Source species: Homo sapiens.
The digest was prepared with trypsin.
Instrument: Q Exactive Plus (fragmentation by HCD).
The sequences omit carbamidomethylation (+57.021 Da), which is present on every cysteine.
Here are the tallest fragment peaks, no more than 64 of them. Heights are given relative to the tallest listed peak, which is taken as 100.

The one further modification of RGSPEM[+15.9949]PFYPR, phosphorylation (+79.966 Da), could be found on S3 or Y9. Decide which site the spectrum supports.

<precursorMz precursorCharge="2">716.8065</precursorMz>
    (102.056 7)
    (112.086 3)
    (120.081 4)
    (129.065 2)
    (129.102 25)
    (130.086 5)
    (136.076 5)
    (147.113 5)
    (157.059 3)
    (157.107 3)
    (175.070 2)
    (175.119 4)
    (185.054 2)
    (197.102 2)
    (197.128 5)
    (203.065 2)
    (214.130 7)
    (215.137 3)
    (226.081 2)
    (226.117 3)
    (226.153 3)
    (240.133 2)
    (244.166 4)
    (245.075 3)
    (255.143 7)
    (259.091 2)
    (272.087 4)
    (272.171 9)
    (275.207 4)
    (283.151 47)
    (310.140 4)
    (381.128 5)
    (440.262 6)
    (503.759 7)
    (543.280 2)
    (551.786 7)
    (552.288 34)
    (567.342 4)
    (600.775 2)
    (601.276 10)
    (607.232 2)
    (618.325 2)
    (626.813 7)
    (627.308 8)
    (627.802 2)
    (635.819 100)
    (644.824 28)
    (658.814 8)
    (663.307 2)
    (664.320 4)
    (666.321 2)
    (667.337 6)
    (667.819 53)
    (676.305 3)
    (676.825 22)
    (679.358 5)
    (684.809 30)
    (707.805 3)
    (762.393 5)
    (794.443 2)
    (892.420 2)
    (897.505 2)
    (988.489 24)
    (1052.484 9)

b3 at 381.128, y5 at 679.358 and y8 at 1052.484 will fit S3 but will not fit Y9. S3 bears the modification, and the peptide is RGS[+79.9663]PEM[+15.9949]PFYPR.

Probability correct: 99%
Fragment annotation: precursor-H3PO4++ at 667.819 | b3-H3PO4 at 283.151 | precursor-CH4SO++ at 684.809 | y8-CH4SO at 988.489 | y2 at 272.171 | y8 at 1052.484 | b2 at 214.130 | Imm-E at 102.056 | y2-NH3 at 255.143 | y6-CH4SO at 762.393 | y5 at 679.358 | b3 at 381.128 | Imm-Y at 136.076 | y1 at 175.119 | Imm-F at 120.081 | Imm-R-NH3 at 112.086 | precursor-H2O++ at 707.805 | y1-H2O at 157.107 | b2-NH3 at 197.102